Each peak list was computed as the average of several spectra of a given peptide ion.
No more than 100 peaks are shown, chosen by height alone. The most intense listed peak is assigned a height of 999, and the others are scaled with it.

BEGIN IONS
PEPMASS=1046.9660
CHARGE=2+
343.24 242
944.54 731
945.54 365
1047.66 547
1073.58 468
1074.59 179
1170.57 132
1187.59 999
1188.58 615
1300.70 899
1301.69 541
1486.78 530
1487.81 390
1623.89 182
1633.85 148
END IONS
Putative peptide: TNEDFWLNEGFTTYAER
Conf.: probable, 90%
Theoretical neutral mass: 2091.9174 Da | Backbone bonds with an ion: 6 of 16 | Order not fixed by the main ion series: T1-D4, G10-R17
Ion assignments: 944.54 y8; 945.54 y8 iso1; 1073.58 y9; 1074.59 y9 iso1; 1170.57 y10-17; 1187.59 y10; 1188.58 y10 iso1; 1300.70 y11; 1301.69 y11 iso1; 1486.78 y12; 1487.81 y12 iso1; 1633.85 y13

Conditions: The biological material was derived from Zea mays. Fragmentation technique: HCD. Fragment tolerance: 0.5 m/z.